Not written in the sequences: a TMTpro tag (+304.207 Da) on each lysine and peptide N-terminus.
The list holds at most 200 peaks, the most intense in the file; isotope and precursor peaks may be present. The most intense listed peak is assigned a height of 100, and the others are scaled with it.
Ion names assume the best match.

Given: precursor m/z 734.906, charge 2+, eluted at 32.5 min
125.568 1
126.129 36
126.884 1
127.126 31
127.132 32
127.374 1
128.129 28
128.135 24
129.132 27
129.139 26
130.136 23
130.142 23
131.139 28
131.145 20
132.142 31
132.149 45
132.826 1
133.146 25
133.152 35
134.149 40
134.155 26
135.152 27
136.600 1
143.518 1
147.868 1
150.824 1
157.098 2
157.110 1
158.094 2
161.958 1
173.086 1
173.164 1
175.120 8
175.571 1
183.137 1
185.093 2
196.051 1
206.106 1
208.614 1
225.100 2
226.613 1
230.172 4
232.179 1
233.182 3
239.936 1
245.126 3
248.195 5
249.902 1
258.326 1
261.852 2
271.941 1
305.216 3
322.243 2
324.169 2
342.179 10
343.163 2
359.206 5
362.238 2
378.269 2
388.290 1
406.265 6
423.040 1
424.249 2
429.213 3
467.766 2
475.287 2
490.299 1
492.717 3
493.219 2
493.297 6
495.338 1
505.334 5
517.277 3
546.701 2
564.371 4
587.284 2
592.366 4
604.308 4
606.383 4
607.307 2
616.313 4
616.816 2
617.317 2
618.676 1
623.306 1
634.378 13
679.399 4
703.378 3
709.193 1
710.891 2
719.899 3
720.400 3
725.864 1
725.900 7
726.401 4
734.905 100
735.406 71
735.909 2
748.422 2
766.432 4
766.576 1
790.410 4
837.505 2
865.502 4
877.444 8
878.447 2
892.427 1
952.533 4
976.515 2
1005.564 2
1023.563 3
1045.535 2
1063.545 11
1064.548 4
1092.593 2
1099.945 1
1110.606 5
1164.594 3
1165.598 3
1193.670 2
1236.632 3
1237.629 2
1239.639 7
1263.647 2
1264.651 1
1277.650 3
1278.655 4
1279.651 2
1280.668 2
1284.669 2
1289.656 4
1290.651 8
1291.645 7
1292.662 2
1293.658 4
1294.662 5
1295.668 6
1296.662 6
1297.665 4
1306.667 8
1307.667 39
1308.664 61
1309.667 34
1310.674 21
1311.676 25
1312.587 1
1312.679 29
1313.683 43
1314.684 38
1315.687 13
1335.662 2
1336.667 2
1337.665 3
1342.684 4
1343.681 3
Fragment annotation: 175.120 is y1 | 359.206 is y3 | 517.277 is y5 | 604.308 is y6 | 703.378 is y7 | 790.410 is y8 | 877.444 is y9 | 976.515 is y10 | 1063.545 is y11 | 406.265 is b1 | 493.297 is b2 | 592.366 is b3 | 679.399 is b4 | 766.432 is b5 | 865.502 is b6 | 952.533 is b7 | 1023.563 is b8 | 1110.606 is b9 | 157.110 is y1-H2O | 158.094 is y1-NH3 | 245.126 is y2-NH3 | 342.179 is y3-NH3 | 429.213 is y4-NH3 | 587.284 is y6-NH3 | 1045.535 is y11-H2O | 475.287 is b2-H2O | 748.422 is b5-H2O | 1005.564 is b8-H2O | 1092.593 is b9-H2O | 378.269 is a1 | 564.371 is a3 | 837.505 is a6 | 725.900 is precursor-H2O++ | 734.905 is precursor++ | 343.163 is internal-SASP | 305.216 is tag ion | 126.129 is reporter ion | 127.126 is reporter ion | 127.132 is reporter ion | 128.129 is reporter ion | 128.135 is reporter ion | 129.132 is reporter ion | 129.139 is reporter ion | 130.136 is reporter ion | 130.142 is reporter ion | 131.139 is reporter ion | 131.145 is reporter ion | 132.142 is reporter ion | 132.149 is reporter ion | 133.146 is reporter ion | 133.152 is reporter ion | 134.149 is reporter ion | 134.155 is reporter ion | 135.152 is reporter ion | 726.401 is precursor-H2O++ iso1 | 735.406 is precursor++ iso1 | 735.909 is precursor++ iso2 | 878.447 is y9 iso1 | 1064.548 is y11 iso1
Sequence: TSVSSVSASPSR (almost certain)
PTMs: only the fixed ones; Chemical formula: C54[13C]7H106N16[15N]2O23; Calculated monoisotopic mass: 1467.7854 Da; Explained intensity: 62%; Backbone bonds with an ion: 10 of 11; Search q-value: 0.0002; Source protein: Neurofilament heavy polypeptide (Nefh, P19246); Taxon: Mus musculus

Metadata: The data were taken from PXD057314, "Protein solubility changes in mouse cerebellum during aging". The origin of the sample is Mus musculus. enzyme=trypsin. Mass spectrometer: Orbitrap Exploris 480. Fragmentation method: HCD.